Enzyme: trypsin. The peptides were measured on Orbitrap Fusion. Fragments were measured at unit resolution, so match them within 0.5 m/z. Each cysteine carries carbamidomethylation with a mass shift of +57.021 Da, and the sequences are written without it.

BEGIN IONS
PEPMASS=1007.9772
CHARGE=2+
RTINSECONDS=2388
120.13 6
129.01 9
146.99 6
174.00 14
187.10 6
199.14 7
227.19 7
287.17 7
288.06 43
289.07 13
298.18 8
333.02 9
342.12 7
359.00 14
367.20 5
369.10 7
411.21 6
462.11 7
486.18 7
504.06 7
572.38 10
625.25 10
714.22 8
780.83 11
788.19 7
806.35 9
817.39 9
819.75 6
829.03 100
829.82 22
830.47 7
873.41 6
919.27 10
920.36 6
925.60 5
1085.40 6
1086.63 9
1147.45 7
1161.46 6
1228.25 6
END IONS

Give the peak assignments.
| m/z | ion |
|---|---|
| 146.99 | y1 |
| 333.02 | y3 |
| 462.11 | y4 |
| 625.25 | y5 |
| 1085.40 | y9 |
| 780.83 | y13++ |
| 829.03 | y14++ |
| 174.00 | b1 |
| 288.06 | b2 |
| 359.00 | b3 |
| 129.01 | y1-H2O |
| 342.12 | b3-NH3 |
| 1147.45 | b10-NH3 |
| 120.13 | Imm-F |

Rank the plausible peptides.
[Acetyl]-MNAPPTFESFLLYEGEK (0.99)

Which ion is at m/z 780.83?
The ion y13++ accounts for m/z 780.83: the last 13 residues (PTFESFLLYEGEK), charge 2+.

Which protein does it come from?
DNA-directed RNA polymerase II subunit RPB11 (Polr2J, Q9VJE4, Drosophila melanogaster), residues 1 to 17; number of other genes with the same peptide: 1.

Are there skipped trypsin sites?
Missed cleavages: none.

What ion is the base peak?
It is y14++ at m/z 829.03: the last 14 residues (PPTFESFLLYEGEK), charge 2+.